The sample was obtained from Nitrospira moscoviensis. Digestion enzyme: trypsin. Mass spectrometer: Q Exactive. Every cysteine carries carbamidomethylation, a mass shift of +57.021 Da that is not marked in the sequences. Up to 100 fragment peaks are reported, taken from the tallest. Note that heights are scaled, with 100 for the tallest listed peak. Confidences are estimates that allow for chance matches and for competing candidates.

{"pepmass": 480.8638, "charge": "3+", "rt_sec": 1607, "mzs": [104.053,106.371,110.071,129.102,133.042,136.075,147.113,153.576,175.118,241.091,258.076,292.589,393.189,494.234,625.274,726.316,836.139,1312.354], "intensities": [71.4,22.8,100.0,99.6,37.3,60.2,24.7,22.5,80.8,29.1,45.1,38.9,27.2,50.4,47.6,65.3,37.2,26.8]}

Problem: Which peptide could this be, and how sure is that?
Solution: CCGHSLTMTSMR
Match confidence: very high, 99%

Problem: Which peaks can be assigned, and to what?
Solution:
104.053	M immonium
110.071	H immonium
133.042	a1
175.118	y1
258.076	b4(2+)
292.589	b5-18(2+)
393.189	y3
494.234	y4
625.274	y5
726.316	y6

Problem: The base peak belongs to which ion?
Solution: You are looking at H immonium at m/z 110.071, which corresponds to the immonium ion of histidine.

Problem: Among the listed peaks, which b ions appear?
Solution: b4.